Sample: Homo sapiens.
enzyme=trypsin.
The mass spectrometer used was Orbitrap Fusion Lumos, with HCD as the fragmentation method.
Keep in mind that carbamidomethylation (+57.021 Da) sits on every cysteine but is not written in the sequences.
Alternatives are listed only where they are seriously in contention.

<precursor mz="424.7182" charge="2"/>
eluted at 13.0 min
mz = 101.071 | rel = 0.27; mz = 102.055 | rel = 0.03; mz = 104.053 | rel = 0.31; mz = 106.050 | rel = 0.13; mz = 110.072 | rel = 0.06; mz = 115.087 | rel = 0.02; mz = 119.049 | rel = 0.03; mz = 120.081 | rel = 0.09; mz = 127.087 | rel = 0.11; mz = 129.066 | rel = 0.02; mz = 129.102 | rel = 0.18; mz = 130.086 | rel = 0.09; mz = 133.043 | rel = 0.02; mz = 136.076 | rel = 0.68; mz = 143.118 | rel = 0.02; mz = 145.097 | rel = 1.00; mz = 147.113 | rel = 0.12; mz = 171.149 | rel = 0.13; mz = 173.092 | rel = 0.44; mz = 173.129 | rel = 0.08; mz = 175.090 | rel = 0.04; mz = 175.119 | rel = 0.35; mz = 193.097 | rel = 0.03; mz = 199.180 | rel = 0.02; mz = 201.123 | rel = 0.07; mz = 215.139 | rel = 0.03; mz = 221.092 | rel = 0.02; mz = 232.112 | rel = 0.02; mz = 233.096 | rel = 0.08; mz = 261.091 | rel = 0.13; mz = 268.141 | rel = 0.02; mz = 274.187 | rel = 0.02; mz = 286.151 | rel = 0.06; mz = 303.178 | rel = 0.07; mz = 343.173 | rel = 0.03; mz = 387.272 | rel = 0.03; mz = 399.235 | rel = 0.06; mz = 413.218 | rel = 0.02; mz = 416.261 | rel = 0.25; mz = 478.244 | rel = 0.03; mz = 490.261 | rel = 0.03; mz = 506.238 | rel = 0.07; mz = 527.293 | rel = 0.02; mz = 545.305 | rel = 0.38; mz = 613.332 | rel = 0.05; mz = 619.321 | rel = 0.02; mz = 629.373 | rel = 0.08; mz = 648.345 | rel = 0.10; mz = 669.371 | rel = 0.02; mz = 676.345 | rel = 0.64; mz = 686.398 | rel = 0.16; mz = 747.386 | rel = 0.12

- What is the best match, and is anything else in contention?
  1. TAMELQR, probability 99%

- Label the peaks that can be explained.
  Imm-Q	101.071
Imm-E	102.055
Imm-M	104.053
a2	145.097
b2	173.092
y1	175.119
internal ME-28	233.096
internal ME	261.091
y2-17	286.151
y2	303.178
y3-17	399.235
y3	416.261
y4-18	527.293
y4	545.305
y5	676.345
y6	747.386

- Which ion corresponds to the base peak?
  You are looking at a2 at m/z 145.097, which corresponds to the first 2 residues (TA), charge 1+, minus CO.